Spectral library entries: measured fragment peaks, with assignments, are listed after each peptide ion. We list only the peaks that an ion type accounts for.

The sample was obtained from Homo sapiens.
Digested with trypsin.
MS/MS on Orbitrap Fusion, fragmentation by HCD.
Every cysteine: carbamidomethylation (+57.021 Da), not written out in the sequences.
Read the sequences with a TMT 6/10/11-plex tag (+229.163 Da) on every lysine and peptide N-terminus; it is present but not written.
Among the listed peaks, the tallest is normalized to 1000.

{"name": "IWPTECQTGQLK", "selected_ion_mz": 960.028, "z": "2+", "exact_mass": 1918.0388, "peak_list": [[159.091, 27, "imm(W)"], [230.170, 828, "whole tag"], [315.259, 449, "a1"], [343.254, 1000, "b1"], [376.276, 346, "y1"], [489.360, 200, "y2"], [501.339, 145, "a2"], [529.334, 763, "b2"], [616.239, 26, "int(PTECQ)"], [617.419, 70, "y3"], [674.440, 221, "y4"], [695.864, 90, "y10++"], [727.435, 51, "b4"], [775.489, 212, "y5"], [788.904, 165, "y11++"], [828.481, 39, "a5"], [856.477, 108, "b5"], [886.519, 31, "y6-NH3"], [903.547, 97, "y6"], [951.023, 77, "p-H2O++"], [951.520, 180, "p-NH3++"], [1016.513, 47, "b6"], [1046.549, 29, "y7-NH3"], [1063.577, 210, "y7"], [1144.561, 40, "b7"], [1192.617, 88, "y8"], [1245.615, 50, "b8"], [1293.666, 99, "y9"], [1302.637, 32, "b9"], [1303.640, 34, "b9 isotope"], [1372.710, 50, "y10-H2O"], [1373.697, 67, "y10-NH3"], [1390.720, 893, "y10"], [1430.693, 92, "b10"], [1543.783, 67, "b11"], [1559.786, 51, "y11-NH3"], [1576.800, 374, "y11"]]}
Confidence: 0.99

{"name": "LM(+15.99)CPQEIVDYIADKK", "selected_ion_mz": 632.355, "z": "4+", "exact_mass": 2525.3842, "peak_list": [[136.076, 139, "imm(Y)"], [226.119, 195, "int(PQ)"], [230.170, 195, "whole tag"], [343.253, 60, "b1"], [355.161, 150, "int(PQE)"], [367.270, 314, "y2++"], [376.276, 299, "y1"], [424.784, 68, "y3++"], [460.302, 332, "y4++"], [490.285, 223, "b2"], [516.844, 312, "y5++"], [598.376, 460, "y6++"], [622.324, 99, "a3"], [650.320, 766, "b3"], [655.890, 1000, "y7++"], [705.424, 920, "y8++"], [761.966, 326, "y9++"], [826.486, 221, "y10++"], [875.433, 159, "b5"], [919.600, 81, "y4"], [940.470, 62, "b6-CH4SO"], [1004.475, 459, "b6"], [1117.557, 102, "b7"]]}
Confidence: 0.99

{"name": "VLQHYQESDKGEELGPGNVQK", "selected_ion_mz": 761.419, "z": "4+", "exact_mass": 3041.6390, "peak_list": [[110.071, 352, "imm(H)"], [136.076, 119, "imm(Y)"], [155.081, 81, "int(GP)"], [230.170, 296, "whole tag"], [269.124, 127, "int(PGN)"], [329.238, 91, "b1"], [354.224, 348, "b4++"], [376.276, 554, "y1"], [435.755, 157, "b5++"], [436.262, 412, "y6++"], [442.322, 117, "b2"], [464.774, 94, "y7++"], [486.327, 75, "y2-H2O"], [487.306, 160, "y2-NH3"], [499.785, 250, "b6++"], [504.334, 1000, "y2"], [562.977, 100, "b10+++"], [564.305, 124, "b7++"], [570.381, 566, "b3"], [603.403, 334, "y3"], [625.001, 219, "b12+++"], [665.337, 82, "b9++"], [668.015, 446, "b13+++"], [705.710, 294, "b14+++"], [707.441, 320, "b4"], [717.447, 217, "y4"], [724.717, 364, "b15+++"], [757.162, 140, "p-NH3++++"], [757.410, 135, "p-NH3++++ isotope"], [774.469, 266, "y5"], [776.074, 120, "b17+++"], [814.090, 187, "b18+++"], [857.502, 89, "y12++"], [870.506, 113, "b5"], [871.519, 318, "y6"], [928.545, 312, "y7"], [937.001, 106, "b12++"], [937.501, 140, "b12++ isotope"], [958.527, 164, "y14++"], [1001.519, 553, "b13++"], [1023.049, 147, "y15++"], [1058.061, 355, "b14++"], [1078.066, 127, "b15-NH3++"], [1086.571, 557, "b15++"], [1168.614, 80, "y17++"], [1220.626, 105, "b18++"], [1329.659, 86, "b9"]]}
Confidence: 0.99

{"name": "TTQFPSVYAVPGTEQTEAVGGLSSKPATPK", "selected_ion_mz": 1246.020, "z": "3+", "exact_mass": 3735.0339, "peak_list": [[136.076, 45, "imm(Y)"], [230.170, 219, "whole tag"], [331.217, 56, "b1"], [376.275, 39, "y1"], [404.271, 44, "a2"], [432.266, 40, "b2"], [473.328, 458, "y2"], [513.230, 56, "int(PGTEQ)"], [518.260, 67, "int(PSVYA)"], [550.367, 48, "y6++"], [560.325, 270, "b3"], [574.376, 68, "y3"], [637.399, 68, "y8++"], [679.397, 130, "a4"], [707.393, 522, "b4"], [722.450, 41, "y10++"], [722.954, 50, "y10++ isotope"], [742.466, 534, "y5"], [750.965, 121, "y11++"], [836.009, 75, "y13++"], [873.468, 47, "b6-H2O"], [891.478, 112, "b6"], [962.557, 96, "a7"], [990.547, 295, "b7"], [1153.611, 217, "b8"], [1186.760, 57, "y7"], [1198.156, 58, "y20-H2O++"], [1198.665, 135, "y20-NH3++"], [1207.172, 510, "y20++"], [1224.645, 500, "b9"], [1240.020, 116, "p-H2O+++"], [1256.703, 77, "y21++"], [1273.788, 140, "y8"], [1295.716, 68, "a10"], [1323.714, 1000, "b10"], [1373.761, 42, "y23++"], [1443.880, 48, "y10"], [1497.793, 70, "b25++"], [1498.292, 162, "b25++ isotope"], [1500.910, 348, "y11"], [1515.323, 87, "y26++"], [1599.989, 119, "y12"], [1671.014, 55, "y13"], [1901.100, 45, "y15"]]}
Confidence: 0.99

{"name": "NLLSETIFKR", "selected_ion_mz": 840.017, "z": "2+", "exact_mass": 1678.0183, "peak_list": [[175.119, 149, "y1"], [230.170, 303, "whole tag"], [316.218, 39, "a1"], [344.213, 225, "b1"], [429.303, 90, "a2"], [457.297, 234, "b2"], [532.376, 29, "y2"], [542.387, 28, "a3"], [570.382, 188, "b3"], [657.414, 55, "b4"], [679.446, 45, "y3"], [752.959, 74, "b9++"], [786.458, 97, "b5"], [792.529, 33, "y4"], [831.012, 246, "p-H2O++"], [831.507, 1000, "p-NH3++"], [887.504, 57, "b6"], [893.577, 119, "y5"], [1000.588, 51, "b7"], [1022.621, 72, "y6"], [1092.626, 29, "y7-NH3"], [1109.653, 246, "y7"], [1147.665, 33, "b8"], [1205.711, 24, "y8-NH3"], [1222.737, 185, "y8"], [1335.831, 115, "y9"]]}
Confidence: 0.99